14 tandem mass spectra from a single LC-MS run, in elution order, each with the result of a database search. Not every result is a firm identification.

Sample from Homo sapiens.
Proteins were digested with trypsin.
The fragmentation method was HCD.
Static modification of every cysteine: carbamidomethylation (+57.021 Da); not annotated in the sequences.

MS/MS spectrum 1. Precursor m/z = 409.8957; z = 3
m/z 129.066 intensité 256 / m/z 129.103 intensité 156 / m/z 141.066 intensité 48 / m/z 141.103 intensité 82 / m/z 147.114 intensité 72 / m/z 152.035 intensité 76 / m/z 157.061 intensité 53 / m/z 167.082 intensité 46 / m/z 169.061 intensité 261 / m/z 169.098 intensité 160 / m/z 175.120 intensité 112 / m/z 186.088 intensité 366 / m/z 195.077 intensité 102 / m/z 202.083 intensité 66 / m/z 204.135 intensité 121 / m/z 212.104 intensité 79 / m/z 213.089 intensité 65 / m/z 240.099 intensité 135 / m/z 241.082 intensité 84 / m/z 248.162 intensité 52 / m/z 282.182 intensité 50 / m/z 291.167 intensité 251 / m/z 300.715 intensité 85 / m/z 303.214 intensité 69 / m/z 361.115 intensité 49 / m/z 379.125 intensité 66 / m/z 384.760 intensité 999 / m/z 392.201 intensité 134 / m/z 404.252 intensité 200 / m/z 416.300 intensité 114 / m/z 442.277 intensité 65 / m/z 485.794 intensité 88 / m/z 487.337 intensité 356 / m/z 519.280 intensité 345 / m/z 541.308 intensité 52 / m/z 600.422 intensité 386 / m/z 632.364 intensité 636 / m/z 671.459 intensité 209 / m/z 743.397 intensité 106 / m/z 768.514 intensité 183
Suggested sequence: EQSN(deam)PALAIKR (confident)
Modified residues: deamidation on N4
Mass error: +2.7 ppm
Taxon: Homo sapiens
Assigned peaks: y1 = 175.120; y2 = 303.214; y3 = 416.300; y4 = 487.337; y5 = 600.422; y5²⁺ = 300.715; y6 = 671.459; y7 = 768.514; y7²⁺ = 384.760; y8²⁺ = 442.277; y9²⁺ = 485.794; y10-NH3²⁺ = 541.308; b2-H2O = 240.099; b2-NH3 = 241.082; int(PA-CO) = 141.103; int(PA) = 169.098; int(N(deam)P) = 213.089; int(PAL) = 282.182

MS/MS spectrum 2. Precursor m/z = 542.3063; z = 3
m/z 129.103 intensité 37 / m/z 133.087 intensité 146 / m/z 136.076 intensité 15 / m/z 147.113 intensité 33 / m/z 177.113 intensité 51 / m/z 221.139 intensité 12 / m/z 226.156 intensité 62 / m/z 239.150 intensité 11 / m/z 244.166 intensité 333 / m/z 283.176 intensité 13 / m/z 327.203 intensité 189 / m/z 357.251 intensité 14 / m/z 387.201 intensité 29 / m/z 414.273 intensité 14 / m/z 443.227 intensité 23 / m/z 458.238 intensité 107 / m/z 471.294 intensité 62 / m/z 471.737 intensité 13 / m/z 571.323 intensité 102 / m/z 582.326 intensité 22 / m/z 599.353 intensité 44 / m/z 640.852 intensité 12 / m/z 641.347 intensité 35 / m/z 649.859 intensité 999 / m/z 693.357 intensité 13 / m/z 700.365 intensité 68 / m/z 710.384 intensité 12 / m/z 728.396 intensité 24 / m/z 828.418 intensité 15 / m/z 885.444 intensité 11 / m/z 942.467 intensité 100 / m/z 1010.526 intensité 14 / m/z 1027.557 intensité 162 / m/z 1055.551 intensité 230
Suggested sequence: (ac)-RKRTEALEQGGLPK (fairly confident)
Modified residues: acetylation on the N-terminus
Mass error: -5.3 ppm
Taxon: Homo sapiens
Assigned peaks: y1 = 147.113; y2 = 244.166; y3 = 357.251; y4 = 414.273; y5 = 471.294; y6 = 599.353; y7 = 728.396; y12²⁺ = 649.859; y1-H2O = 129.103; y2-H2O = 226.156; y6-NH3 = 582.326; y7-H2O = 710.384; y12-H2O²⁺ = 640.852; y12-NH3²⁺ = 641.347; int(RTE) = 387.201; int(RTEA) = 458.238

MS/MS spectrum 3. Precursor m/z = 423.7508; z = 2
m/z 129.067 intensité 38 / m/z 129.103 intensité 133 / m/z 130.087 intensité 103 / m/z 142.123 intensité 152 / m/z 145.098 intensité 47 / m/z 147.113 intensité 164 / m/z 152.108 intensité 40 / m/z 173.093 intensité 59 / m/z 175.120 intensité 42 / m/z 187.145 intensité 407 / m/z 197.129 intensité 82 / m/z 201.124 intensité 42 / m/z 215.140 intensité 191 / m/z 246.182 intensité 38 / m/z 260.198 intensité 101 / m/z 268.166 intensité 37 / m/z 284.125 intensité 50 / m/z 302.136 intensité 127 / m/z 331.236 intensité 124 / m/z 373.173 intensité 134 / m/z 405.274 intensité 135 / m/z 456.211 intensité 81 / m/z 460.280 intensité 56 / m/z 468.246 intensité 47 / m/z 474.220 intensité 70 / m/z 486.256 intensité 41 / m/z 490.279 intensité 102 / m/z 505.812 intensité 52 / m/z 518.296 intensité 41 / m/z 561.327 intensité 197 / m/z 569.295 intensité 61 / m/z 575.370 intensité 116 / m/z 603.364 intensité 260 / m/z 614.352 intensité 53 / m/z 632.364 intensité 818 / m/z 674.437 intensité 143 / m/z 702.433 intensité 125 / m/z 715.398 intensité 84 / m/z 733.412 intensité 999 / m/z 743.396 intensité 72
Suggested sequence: ITATQ(deam)ALK (confident)
Modified residues: deamidation on Q5
Mass error: +1.4 ppm
Taxon: Homo sapiens
Assigned peaks: y1 = 147.113; y2 = 260.198; y3 = 331.236; y4 = 460.280; y5 = 561.327; y6 = 632.364; y7 = 733.412; b2 = 215.140; y1-H2O = 129.103; y1-NH3 = 130.087; y6-H2O = 614.352; y7-H2O = 715.398; b2-H2O = 197.129; b3-H2O = 268.166; b6-H2O = 569.295; a2 = 187.145; int(TA-CO) = 145.098; int(TA) = 173.093; int(ATQ(deam)-H2O) = 284.125; int(ATQ(deam)) = 302.136; int(ATQ(deam)A) = 373.173

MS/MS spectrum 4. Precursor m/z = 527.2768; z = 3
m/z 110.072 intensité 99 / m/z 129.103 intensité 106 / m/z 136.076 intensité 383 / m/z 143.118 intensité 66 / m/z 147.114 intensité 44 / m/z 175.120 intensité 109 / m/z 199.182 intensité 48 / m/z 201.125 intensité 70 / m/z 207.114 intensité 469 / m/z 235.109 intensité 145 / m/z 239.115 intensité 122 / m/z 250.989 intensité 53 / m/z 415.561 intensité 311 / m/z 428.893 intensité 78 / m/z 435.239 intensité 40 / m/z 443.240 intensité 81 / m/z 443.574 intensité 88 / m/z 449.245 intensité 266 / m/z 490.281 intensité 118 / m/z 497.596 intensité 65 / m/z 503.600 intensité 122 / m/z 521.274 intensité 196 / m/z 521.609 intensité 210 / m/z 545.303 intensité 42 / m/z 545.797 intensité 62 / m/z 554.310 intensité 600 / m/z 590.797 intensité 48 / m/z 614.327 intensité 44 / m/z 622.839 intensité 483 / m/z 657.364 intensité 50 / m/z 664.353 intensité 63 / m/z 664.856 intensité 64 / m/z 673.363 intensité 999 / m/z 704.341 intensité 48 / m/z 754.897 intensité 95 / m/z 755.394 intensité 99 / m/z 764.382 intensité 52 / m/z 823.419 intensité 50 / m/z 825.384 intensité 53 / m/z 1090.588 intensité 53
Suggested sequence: AYTHQVVTRWYR (confident)
Modified residues: none
Mass error: +1.9 ppm
Taxon: Homo sapiens
Assigned peaks: y1 = 175.120; y7²⁺ = 490.281; y8²⁺ = 554.310; y9²⁺ = 622.839; y9³⁺ = 415.561; y10²⁺ = 673.363; y10³⁺ = 449.245; y11²⁺ = 754.897; y11³⁺ = 503.600; b2 = 235.109; y5-NH3 = 764.382; y8-NH3 = 1090.588; y8-H2O²⁺ = 545.303; y8-NH3²⁺ = 545.797; y9-NH3²⁺ = 614.327; y10-H2O²⁺ = 664.353; y10-NH3²⁺ = 664.856; a2 = 207.114; p-H2O³⁺ = 521.274; int(VT) = 201.125; int(TH) = 239.115; imm H = 110.072; imm Y = 136.076; p-H2O³⁺ M+1 = 521.609; y11²⁺ M+1 = 755.394

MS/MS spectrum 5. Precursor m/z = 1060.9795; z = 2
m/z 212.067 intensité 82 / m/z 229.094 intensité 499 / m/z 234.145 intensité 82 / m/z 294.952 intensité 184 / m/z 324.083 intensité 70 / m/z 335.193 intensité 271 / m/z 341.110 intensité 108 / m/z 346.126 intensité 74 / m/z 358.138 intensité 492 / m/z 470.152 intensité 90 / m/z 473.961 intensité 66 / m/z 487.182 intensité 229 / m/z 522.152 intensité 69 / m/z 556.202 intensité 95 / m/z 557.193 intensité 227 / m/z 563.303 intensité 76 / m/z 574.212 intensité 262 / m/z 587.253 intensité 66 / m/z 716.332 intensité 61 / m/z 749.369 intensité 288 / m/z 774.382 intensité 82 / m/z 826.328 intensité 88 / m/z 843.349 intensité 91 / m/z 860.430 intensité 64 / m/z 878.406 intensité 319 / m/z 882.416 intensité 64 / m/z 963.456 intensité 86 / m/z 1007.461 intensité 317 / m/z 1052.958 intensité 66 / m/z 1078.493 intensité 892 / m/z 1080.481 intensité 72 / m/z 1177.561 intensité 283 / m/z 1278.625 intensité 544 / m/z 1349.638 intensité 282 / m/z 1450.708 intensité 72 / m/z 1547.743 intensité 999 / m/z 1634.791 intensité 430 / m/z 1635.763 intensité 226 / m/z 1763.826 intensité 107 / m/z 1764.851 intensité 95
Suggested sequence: NNEESPTATVAEQ(deam)GEDITSK (confident)
Modified residues: deamidation on Q13
Mass error: +2.4 ppm
Taxon: Homo sapiens
Assigned peaks: y2 = 234.145; y3 = 335.193; y5 = 563.303; y7 = 749.369; y8 = 878.406; y9 = 1007.461; y10 = 1078.493; y11 = 1177.561; y12 = 1278.625; y13 = 1349.638; y14 = 1450.708; y15 = 1547.743; y15²⁺ = 774.382; y16 = 1634.791; y17 = 1763.826; y17²⁺ = 882.416; b2 = 229.094; b3 = 358.138; b4 = 487.182; b5 = 574.212; b8 = 843.349; b2-NH3 = 212.067; b3-NH3 = 341.110; b4-NH3 = 470.152; b5-H2O = 556.202; b5-NH3 = 557.193; b8-NH3 = 826.328; int(EES) = 346.126

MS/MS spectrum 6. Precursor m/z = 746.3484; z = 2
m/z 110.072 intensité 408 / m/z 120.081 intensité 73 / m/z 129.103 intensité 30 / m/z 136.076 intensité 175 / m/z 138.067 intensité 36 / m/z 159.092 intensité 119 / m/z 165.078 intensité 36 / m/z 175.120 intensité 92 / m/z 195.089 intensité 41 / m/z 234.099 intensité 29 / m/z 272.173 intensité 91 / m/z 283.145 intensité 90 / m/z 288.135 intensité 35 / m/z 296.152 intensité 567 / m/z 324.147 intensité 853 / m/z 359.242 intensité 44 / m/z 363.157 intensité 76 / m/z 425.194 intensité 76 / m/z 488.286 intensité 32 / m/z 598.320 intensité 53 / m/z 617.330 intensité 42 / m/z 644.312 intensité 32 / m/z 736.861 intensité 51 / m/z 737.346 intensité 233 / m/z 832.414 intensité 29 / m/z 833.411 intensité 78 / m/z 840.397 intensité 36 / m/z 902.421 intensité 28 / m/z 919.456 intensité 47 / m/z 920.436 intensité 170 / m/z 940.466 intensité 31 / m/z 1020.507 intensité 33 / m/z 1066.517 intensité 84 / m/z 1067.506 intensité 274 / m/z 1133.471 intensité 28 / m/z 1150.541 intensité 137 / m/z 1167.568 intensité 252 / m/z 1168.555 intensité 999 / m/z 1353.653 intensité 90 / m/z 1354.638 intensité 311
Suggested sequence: HWTFSSEEQ(deam)LAR (confident)
Modified residues: deamidation on Q9
Mass error: +2.2 ppm
Taxon: Homo sapiens
Assigned peaks: y1 = 175.120; y3 = 359.242; y4 = 488.286; y5 = 617.330; y7 = 833.411; y8 = 920.436; y9 = 1067.506; y10 = 1168.555; y11 = 1354.638; b2 = 324.147; b3 = 425.194; b9 = 1133.471; y8-H2O = 902.421; y10-H2O = 1150.541; a2 = 296.152; p-H2O²⁺ = 737.346; int(WT) = 288.135; imm H = 110.072; imm F = 120.081; imm W = 159.092

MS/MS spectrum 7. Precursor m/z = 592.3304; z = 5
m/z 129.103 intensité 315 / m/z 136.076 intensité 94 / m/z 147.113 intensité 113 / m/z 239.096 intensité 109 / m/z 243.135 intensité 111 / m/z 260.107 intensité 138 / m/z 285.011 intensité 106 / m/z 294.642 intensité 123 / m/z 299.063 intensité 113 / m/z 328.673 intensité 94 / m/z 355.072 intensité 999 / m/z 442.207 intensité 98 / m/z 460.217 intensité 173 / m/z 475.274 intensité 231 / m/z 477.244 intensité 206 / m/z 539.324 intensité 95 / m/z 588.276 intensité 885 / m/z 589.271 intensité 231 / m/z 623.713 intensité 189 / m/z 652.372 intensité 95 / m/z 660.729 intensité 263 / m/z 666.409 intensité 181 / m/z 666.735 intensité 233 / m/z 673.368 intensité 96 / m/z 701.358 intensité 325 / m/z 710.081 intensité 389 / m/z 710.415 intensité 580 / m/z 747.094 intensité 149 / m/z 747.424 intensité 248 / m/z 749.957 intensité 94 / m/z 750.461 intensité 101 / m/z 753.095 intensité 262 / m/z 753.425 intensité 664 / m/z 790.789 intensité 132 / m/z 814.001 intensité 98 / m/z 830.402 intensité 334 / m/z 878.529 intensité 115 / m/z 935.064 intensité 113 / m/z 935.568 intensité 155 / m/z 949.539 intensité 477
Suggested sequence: DRSTQLEMQLEKPKPVKPVTFSTGIK (confident)
Modified residues: none
Mass error: +3.4 ppm
Taxon: Homo sapiens
Assigned peaks: y1 = 147.113; y6 = 652.372; y7 = 753.425; y9 = 949.539; y9²⁺ = 475.274; y10²⁺ = 539.324; y14²⁺ = 749.957; y15²⁺ = 814.001; y16²⁺ = 878.529; y17²⁺ = 935.064; y17³⁺ = 623.713; y18³⁺ = 666.409; y19³⁺ = 710.081; y20³⁺ = 753.095; y21³⁺ = 790.789; b4 = 460.217; b5 = 588.276; b5²⁺ = 294.642; b6 = 701.358; b7 = 830.402; y1-H2O = 129.103; b4-H2O = 442.207; a6 = 673.368; int(LE) = 243.135; int(MQ) = 260.107; y19³⁺ M+1 = 710.415; y14²⁺ M+1 = 750.461; y17²⁺ M+1 = 935.568

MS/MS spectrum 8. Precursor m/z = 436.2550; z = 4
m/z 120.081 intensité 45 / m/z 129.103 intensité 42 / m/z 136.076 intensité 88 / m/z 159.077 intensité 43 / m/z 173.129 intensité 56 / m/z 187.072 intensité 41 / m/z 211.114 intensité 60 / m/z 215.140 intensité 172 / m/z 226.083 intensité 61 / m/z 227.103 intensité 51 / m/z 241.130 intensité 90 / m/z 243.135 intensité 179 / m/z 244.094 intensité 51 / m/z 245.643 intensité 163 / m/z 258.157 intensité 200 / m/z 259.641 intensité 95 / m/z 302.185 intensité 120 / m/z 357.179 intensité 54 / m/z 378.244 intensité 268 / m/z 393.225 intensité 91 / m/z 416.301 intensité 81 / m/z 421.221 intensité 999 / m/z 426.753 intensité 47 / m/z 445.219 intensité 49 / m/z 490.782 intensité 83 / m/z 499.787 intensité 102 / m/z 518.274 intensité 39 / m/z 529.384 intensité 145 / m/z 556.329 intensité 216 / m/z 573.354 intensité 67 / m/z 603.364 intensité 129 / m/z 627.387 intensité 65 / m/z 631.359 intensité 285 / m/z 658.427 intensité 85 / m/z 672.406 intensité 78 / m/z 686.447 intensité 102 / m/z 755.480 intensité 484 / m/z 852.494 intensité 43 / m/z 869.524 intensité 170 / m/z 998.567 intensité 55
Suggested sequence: TRYPILENPEILRK (confident)
Modified residues: none
Mass error: +1.3 ppm
Taxon: Homo sapiens
Assigned peaks: y3 = 416.301; y4 = 529.384; y5 = 658.427; y6 = 755.480; y6²⁺ = 378.244; y7 = 869.524; y8 = 998.567; y8²⁺ = 499.787; y9²⁺ = 556.329; b2 = 258.157; b3 = 421.221; b3²⁺ = 211.114; b4 = 518.274; b4²⁺ = 259.641; b5 = 631.359; y1-H2O = 129.103; y7-NH3 = 852.494; y7-NH3²⁺ = 426.753; y8-H2O²⁺ = 490.782; b2-NH3 = 241.130; a3 = 393.225; a5 = 603.364; int(LE-CO) = 215.140; int(EN-H2O) = 226.083; int(PE) = 227.103; int(LE) = 243.135; int(EN) = 244.094; int(LEN) = 357.179; imm Y = 136.076

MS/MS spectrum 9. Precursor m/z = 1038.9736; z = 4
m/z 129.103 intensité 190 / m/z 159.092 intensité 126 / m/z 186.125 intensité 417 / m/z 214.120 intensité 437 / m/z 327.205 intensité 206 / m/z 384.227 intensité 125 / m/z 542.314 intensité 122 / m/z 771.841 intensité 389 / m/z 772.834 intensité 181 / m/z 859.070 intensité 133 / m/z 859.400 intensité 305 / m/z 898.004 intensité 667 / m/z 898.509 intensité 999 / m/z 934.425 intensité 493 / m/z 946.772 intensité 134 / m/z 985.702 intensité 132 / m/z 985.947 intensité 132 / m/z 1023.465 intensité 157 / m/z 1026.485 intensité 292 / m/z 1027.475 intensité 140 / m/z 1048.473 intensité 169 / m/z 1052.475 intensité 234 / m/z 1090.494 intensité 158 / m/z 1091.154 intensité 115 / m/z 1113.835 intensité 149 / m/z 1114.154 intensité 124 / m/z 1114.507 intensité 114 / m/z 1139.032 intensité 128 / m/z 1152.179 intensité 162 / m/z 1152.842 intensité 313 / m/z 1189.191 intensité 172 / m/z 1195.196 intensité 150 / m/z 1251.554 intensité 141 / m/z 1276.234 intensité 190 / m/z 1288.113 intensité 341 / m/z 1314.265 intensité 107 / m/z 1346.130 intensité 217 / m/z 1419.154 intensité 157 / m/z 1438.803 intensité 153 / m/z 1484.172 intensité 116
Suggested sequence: NVLGWQDANSTEFDPTTSHPVVVDMPEHNPGQMGGTMR picked at isotope +1 (leaning); else NVLGWQDAN(deam)STEFDPTTSHPVVVDMPEHNPGQMGGTMR (doubtful)
Taxon: Homo sapiens
Assigned peaks (best match): y9 = 934.425; y10 = 1048.473; y14²⁺ = 771.841; y19²⁺ = 1026.485; y24²⁺ = 1288.113; y24³⁺ = 859.070; y26²⁺ = 1419.154; y31³⁺ = 1113.835; y32³⁺ = 1152.179; b2 = 214.120; b3 = 327.205; b4 = 384.227; b27²⁺ = 1484.172; b20-H2O²⁺ = 1090.494; a2 = 186.125; imm W = 159.092; y24³⁺ M+1 = 859.400

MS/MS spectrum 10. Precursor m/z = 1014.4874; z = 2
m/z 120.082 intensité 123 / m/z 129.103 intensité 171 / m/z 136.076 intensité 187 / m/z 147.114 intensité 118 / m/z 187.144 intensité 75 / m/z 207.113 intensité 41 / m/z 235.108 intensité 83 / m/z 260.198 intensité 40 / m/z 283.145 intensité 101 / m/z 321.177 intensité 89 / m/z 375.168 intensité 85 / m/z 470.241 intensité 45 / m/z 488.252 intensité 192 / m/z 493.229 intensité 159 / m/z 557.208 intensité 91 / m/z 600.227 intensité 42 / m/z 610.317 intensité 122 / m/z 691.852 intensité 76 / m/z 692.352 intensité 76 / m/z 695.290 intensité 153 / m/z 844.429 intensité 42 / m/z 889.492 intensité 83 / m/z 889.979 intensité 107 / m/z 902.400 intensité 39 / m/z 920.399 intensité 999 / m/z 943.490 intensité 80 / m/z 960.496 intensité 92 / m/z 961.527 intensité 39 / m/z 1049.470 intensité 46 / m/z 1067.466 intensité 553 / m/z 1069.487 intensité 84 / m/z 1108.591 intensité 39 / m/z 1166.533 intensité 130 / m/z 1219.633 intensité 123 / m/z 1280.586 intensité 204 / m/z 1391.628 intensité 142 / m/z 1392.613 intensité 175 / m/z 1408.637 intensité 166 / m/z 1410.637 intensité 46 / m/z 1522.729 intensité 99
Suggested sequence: IGSFTIQNVFPQSDGDSSK picked at isotope +1 (fairly confident)
Modified residues: none
Taxon: Homo sapiens
Assigned peaks: y1 = 147.114; y3 = 321.177; y5 = 493.229; y7 = 695.290; y9 = 920.399; y10 = 1067.466; y11 = 1166.533; y12 = 1280.586; y13 = 1408.637; y1-H2O = 129.103; y9-H2O = 902.400; y10-H2O = 1049.470; y13-NH3 = 1391.628; b5-H2O = 488.252; b8-NH3 = 844.429; b9-NH3 = 943.490; int(SF-CO) = 207.113; int(SF) = 235.108; int(PQSDGD) = 600.227; imm F = 120.082

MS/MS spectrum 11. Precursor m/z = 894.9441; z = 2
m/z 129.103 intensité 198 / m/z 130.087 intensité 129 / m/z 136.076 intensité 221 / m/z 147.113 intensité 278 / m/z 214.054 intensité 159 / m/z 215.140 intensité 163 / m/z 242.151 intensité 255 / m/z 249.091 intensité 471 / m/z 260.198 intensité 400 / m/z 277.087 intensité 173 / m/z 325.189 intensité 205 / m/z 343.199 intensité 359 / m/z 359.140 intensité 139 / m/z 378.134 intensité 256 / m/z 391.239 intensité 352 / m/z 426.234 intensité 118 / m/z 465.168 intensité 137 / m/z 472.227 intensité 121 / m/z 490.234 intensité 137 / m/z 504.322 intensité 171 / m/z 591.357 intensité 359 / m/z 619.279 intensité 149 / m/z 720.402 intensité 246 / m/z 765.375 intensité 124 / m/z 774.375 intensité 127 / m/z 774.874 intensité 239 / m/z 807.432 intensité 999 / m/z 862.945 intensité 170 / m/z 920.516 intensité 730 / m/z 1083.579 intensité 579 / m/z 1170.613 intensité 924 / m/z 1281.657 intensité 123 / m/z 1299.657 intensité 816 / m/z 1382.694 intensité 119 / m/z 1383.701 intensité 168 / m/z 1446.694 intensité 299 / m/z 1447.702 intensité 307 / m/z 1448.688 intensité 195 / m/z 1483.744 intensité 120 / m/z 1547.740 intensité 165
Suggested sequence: AGITM(ox)ESYLSESLMLK (confident)
Modified residues: oxidation on M5
Mass error: +2.9 ppm
Taxon: Homo sapiens
Assigned peaks: y1 = 147.113; y2 = 260.198; y3 = 391.239; y4 = 504.322; y5 = 591.357; y6 = 720.402; y7 = 807.432; y8 = 920.516; y9 = 1083.579; y10 = 1170.613; y11 = 1299.657; y12 = 1446.694; y13 = 1547.740; y13²⁺ = 774.375; b3 = 242.151; b4 = 343.199; b5 = 490.234; b6 = 619.279; y1-H2O = 129.103; y1-NH3 = 130.087; y12-CH4SO = 1382.694; y13-CH4SO = 1483.744; y13-H2O²⁺ = 765.375; b4-H2O = 325.189; b5-CH4SO = 426.234; b5-H2O = 472.227; p-CH4SO²⁺ = 862.945; int(IT) = 215.140; int(TM(ox)) = 249.091; int(M(ox)E) = 277.087; int(TM(ox)E) = 378.134; int(TM(ox)ES) = 465.168; imm Y = 136.076; y12-CH4SO M+1 = 1383.701; y12 M+1 = 1447.702

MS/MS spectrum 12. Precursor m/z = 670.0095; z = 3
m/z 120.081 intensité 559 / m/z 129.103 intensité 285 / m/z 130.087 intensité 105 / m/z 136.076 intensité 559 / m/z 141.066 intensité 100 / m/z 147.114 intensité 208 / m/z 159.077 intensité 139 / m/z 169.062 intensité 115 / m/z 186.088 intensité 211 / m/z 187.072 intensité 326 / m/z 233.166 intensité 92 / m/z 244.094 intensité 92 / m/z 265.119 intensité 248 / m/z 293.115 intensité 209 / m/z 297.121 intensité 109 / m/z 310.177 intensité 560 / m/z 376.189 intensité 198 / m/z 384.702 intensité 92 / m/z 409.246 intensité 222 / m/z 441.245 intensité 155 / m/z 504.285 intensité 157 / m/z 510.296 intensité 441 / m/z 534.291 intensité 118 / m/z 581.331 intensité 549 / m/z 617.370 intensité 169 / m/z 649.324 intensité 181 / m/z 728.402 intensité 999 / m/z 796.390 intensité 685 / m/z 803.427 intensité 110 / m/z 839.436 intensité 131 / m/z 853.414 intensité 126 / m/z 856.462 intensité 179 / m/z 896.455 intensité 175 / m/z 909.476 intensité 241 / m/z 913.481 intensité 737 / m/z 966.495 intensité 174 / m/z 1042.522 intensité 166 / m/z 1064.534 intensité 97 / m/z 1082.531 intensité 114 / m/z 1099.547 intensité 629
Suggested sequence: YEKLDFLGEGQFATVYK (confident)
Modified residues: none
Mass error: +3.8 ppm
Taxon: Homo sapiens
Assigned peaks: y1 = 147.114; y2 = 310.177; y3 = 409.246; y4 = 510.296; y5 = 581.331; y6 = 728.402; y7 = 856.462; y8 = 913.481; y9 = 1042.522; y10 = 1099.547; b2 = 293.115; b4 = 534.291; b5 = 649.324; b6 = 796.390; b7 = 909.476; b8 = 966.495; y1-H2O = 129.103; y1-NH3 = 130.087; y7-NH3 = 839.436; y8-NH3 = 896.455; a2 = 265.119; int(GE-CO) = 159.077; int(GE-H2O) = 169.062; int(GQ) = 186.088; int(GE) = 187.072; int(GEG) = 244.094; int(LDF) = 376.189; int(KLDF) = 504.285; imm F = 120.081; imm Y = 136.076

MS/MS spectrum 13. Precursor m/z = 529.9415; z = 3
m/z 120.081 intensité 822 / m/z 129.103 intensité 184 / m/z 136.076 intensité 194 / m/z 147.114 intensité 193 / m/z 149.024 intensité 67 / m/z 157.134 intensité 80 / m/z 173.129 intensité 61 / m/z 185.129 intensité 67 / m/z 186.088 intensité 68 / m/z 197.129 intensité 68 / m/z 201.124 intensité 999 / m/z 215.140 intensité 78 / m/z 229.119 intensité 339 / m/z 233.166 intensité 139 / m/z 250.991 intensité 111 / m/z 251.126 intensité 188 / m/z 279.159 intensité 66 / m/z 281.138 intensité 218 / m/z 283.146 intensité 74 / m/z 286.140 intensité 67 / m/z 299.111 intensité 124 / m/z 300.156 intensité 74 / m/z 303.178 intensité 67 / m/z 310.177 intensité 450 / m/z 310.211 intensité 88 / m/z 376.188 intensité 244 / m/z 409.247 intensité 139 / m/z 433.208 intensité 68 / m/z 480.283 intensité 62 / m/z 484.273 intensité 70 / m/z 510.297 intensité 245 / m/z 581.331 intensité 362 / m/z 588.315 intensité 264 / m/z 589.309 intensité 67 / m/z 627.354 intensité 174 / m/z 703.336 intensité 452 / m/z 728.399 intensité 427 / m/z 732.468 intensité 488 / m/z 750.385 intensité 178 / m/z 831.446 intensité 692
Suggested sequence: LDFLGEGQFATVYK (confident)
Modified residues: none
Mass error: +2.9 ppm
Taxon: Homo sapiens
Assigned peaks: y1 = 147.114; y2 = 310.177; y3 = 409.247; y4 = 510.297; y5 = 581.331; y6 = 728.399; b2 = 229.119; b3 = 376.188; y1-H2O = 129.103; a2 = 201.124; int(GQ) = 186.088; int(LGE) = 300.156; int(DFLG) = 433.208; imm F = 120.081; imm Y = 136.076

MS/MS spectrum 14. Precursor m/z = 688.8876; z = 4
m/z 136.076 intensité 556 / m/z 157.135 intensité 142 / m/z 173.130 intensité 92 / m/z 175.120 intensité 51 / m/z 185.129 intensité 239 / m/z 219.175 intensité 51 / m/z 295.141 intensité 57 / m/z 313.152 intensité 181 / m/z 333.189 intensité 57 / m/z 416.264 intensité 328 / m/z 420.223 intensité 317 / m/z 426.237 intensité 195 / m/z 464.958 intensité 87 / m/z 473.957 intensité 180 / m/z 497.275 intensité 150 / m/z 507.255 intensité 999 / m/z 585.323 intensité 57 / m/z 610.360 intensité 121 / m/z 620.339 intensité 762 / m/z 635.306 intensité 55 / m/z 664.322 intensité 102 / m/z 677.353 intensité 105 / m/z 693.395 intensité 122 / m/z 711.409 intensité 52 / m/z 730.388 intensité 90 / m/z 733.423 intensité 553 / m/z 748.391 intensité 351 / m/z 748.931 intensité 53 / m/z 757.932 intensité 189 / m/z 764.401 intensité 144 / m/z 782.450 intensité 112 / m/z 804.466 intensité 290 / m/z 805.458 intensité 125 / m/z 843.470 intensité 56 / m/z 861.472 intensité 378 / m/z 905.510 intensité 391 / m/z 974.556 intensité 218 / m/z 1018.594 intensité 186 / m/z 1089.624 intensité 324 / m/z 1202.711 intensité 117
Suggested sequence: IALTDAYLLYTPSQIALTAILSSASR (confident)
Modified residues: none
Mass error: +5.6 ppm
Taxon: Homo sapiens
Assigned peaks: y1 = 175.120; y3 = 333.189; y4 = 420.223; y5 = 507.255; y6 = 620.339; y7 = 733.423; y8 = 804.466; y9 = 905.510; y10 = 1018.594; y11 = 1089.624; y12 = 1202.711; y15²⁺ = 757.932; b2 = 185.129; b6 = 585.323; b7 = 748.391; b8 = 861.472; b9 = 974.556; y15-H2O²⁺ = 748.931; b7-H2O = 730.388; b8-H2O = 843.470; a2 = 157.135; int(PSQ-H2O) = 295.141; int(PSQ) = 313.152; int(PSQI) = 426.237; int(PSQIA) = 497.275; int(PSQIAL) = 610.360; imm Y = 136.076